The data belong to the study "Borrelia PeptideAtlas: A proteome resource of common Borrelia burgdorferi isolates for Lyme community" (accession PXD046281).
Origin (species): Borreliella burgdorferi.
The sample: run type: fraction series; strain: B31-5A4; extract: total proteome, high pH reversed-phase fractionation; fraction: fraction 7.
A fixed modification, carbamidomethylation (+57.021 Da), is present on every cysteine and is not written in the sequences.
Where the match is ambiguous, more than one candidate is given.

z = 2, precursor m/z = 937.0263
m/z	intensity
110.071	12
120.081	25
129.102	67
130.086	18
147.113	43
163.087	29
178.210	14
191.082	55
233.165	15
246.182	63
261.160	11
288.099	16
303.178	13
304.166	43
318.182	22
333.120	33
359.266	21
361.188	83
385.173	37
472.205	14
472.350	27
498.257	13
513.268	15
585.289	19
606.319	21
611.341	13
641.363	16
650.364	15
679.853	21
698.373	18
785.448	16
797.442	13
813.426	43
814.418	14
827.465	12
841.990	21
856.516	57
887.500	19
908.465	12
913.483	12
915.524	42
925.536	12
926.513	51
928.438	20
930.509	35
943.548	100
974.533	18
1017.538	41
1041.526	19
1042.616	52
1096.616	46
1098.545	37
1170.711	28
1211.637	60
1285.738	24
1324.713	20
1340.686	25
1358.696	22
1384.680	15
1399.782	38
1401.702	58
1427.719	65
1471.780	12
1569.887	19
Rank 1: (ac)-FLGLNDKVSPTADLIVK with an M+1 precursor
Estimated confidence: 85%
PTMs: acetylation on the N-terminus; Elemental formula: C86H142N20O26; Monoisotopic mass: 1871.0404 Da; Cleavages seen: 12 of 16; Observed mass: 1872.038 Da (M+1 peak); Residues whose order the peaks leave open: G3-L4, P10-D13
Peak assignments:
943.548	y_9
129.102	y_1-H2O
246.182	y_2
856.516	y_8
1042.616	y_10
926.513	y_9-NH3
147.113	y_1
1399.782	y_13
385.173	int. PTAD
1170.711	y_11
472.350	y_4
120.081	imm. F
1285.738	y_12
841.990	y_16++
359.266	y_3
1569.887	y_15
130.086	y_1-NH3
785.448	y_15++
498.257	int. PTADL
611.341	int. PTADLI
925.536	y_9-H2O